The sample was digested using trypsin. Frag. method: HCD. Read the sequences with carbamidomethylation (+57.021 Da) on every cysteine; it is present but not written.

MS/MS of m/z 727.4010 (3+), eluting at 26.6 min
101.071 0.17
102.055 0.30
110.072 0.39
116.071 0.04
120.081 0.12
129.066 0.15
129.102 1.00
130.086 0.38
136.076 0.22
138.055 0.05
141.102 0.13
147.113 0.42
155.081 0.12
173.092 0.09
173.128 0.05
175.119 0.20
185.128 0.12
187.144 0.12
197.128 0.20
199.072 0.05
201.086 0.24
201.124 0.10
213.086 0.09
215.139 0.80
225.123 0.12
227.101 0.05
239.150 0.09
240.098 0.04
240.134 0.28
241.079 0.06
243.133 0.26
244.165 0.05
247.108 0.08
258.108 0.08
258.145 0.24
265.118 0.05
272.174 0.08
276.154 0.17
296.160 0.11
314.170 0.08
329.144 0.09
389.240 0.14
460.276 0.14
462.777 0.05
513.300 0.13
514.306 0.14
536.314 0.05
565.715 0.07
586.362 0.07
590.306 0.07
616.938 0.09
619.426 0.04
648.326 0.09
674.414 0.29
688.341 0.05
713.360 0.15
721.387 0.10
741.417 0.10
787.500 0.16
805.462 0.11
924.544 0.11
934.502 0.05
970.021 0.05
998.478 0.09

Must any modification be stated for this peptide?
The answer is no.

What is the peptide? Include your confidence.
ELAEQKATEKQHITLALEK, 0.99

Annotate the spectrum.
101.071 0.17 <imm. Q>
102.055 0.30 <a1>
110.072 0.39 <imm. H>
116.071 0.04 <n/a>
120.081 0.12 <n/a>
129.066 0.15 <n/a>
129.102 1.00 <y1-H2O>
130.086 0.38 <y1-NH3>
136.076 0.22 <n/a>
138.055 0.05 <n/a>
141.102 0.13 <n/a>
147.113 0.42 <y1>
155.081 0.12 <AT-H2O internal>
173.092 0.09 <AT internal>
173.128 0.05 <n/a>
175.119 0.20 <n/a>
185.128 0.12 <LA internal>
187.144 0.12 <n/a>
197.128 0.20 <n/a>
199.072 0.05 <n/a>
201.086 0.24 <AE internal>
201.124 0.10 <n/a>
213.086 0.09 <n/a>
215.139 0.80 <a2>
225.123 0.12 <b2-H2O>
227.101 0.05 <n/a>
239.150 0.09 <n/a>
240.098 0.04 <EQ-H2O internal>
240.134 0.28 <n/a>
241.079 0.06 <n/a>
243.133 0.26 <b2>
244.165 0.05 <n/a>
247.108 0.08 <n/a>
258.108 0.08 <EQ internal>
258.145 0.24 <y2-H2O>
265.118 0.05 <n/a>
272.174 0.08 <n/a>
276.154 0.17 <y2>
296.160 0.11 <b3-H2O>
314.170 0.08 <b3>
329.144 0.09 <AEQ internal>
389.240 0.14 <y3>
460.276 0.14 <y4>
462.777 0.05 <y8++>
513.300 0.13 <n/a>
514.306 0.14 <n/a>
536.314 0.05 <n/a>
565.715 0.07 <n/a>
586.362 0.07 <n/a>
590.306 0.07 <n/a>
616.938 0.09 <n/a>
619.426 0.04 <n/a>
648.326 0.09 <n/a>
674.414 0.29 <y6>
688.341 0.05 <b12-H2O++>
713.360 0.15 <n/a>
721.387 0.10 <prec-H2O+++>
741.417 0.10 <y13++>
787.500 0.16 <y7>
805.462 0.11 <y14++>
924.544 0.11 <y8>
934.502 0.05 <n/a>
970.021 0.05 <n/a>
998.478 0.09 <n/a>

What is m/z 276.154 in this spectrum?
That's y2 at m/z 276.154, in other words the last 2 residues (EK), charge 1+.

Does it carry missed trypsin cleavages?
Yes, 2: after K6 and K10.

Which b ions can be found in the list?
b2 and b3.